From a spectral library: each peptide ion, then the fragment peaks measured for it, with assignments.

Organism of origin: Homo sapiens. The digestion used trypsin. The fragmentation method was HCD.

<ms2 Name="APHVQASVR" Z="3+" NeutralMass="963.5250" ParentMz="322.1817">
<mz_values>101.0711 110.0713 115.0866 120.0807 129.1020 130.0652 132.0804 136.0758 137.1161 141.1019 143.0808 143.1174 147.1125 156.0765 157.1330 158.0596 159.0909 166.0606 169.1330 170.0596 173.1280 175.1184 183.1125 185.1277 197.1281 207.1245 209.1399 211.6285 235.1184 237.1338 248.1593 253.1465 256.1399 259.2419 269.6392 274.1857 300.8394 305.2468 305.6749 306.1537 312.1772 316.6791 325.1941 331.1734 334.1897 356.1972 361.2192 374.2155 390.2086 398.7236 432.2556 438.7375 446.2957 447.2497 506.3072 511.2726 538.2717 543.2862 545.3644 560.3131 610.3409 642.3553 659.3813 711.3859</mz_values>
<intensity_values>19 73 27 24 85 14 33 13 13 19 13 23 14 11 11 31 33 31 29 49 15 63 13 12 21 12 13 12 90 19 15 12 29 18 47 19 12 36 12 14 26 18 15 18 11 20 48 13 15 62 46 25 20 74 13 29 100 19 13 40 14 11 69 12</intensity_values>
<ion>"imm(Q)" "imm(H)" "" "" "" "" "" "" "" "a2+" "" "" "" "" "" "" "" "" "" "" "" "y1+" "" "" "" "" "" "" "" "" "" "" "" "" "" "y2+" "" "" "" "b3+" "" "" "" "" "" "" "y3+" "" "y7-NH3++" "y7++" "y4+" "y8-NH3++" "" "y8++" "" "" "" "y5-NH3+" "" "y5+" "" "y6-NH3+" "y6+" ""</ion>
</ms2>
ID confidence: 0.99